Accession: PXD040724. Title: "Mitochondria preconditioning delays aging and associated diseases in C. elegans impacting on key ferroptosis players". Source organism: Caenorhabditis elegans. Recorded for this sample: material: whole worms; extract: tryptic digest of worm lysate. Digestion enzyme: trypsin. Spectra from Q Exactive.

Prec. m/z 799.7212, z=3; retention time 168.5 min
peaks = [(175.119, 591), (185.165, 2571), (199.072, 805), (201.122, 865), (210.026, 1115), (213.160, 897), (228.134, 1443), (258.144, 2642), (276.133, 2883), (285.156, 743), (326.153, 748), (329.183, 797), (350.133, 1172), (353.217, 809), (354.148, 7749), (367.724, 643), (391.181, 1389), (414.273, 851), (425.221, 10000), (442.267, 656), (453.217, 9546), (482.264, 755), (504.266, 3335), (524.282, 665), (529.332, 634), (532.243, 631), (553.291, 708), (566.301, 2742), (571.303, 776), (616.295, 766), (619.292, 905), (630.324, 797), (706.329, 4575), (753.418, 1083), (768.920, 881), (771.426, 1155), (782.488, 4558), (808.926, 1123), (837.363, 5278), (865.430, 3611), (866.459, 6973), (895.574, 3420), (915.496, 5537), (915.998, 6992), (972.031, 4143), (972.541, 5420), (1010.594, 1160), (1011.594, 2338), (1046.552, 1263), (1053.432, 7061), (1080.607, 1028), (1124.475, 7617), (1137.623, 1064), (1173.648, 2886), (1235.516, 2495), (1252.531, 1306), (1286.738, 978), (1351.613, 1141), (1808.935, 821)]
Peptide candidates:
  ASLGLESLFQVQASEMSDLDEK (0.99)
PTMs: none | Monoisotopic mass: 2396.1417 Da | Backbone bonds with an ion: 13 of 21 | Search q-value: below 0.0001 | Precursor neutral mass: 2396.142 Da | Residues the ladder does not order: A1-G4, S7-L8, F9-Q10, S14-E15, D20-K22
Identified fragments: y2-H2O = 258.144; b4 = 329.183; y3 = 391.181; a5 = 414.273; b5 = 442.267; y4 = 504.266; b6-H2O = 553.291; b6 = 571.303; y5 = 619.292; y6 = 706.329; b8-H2O = 753.418; b8 = 771.426; y7 = 837.363; b10 = 1046.552; y9 = 1053.432; y10 = 1124.475; y11-NH3 = 1235.516; y11 = 1252.531; y12 = 1351.613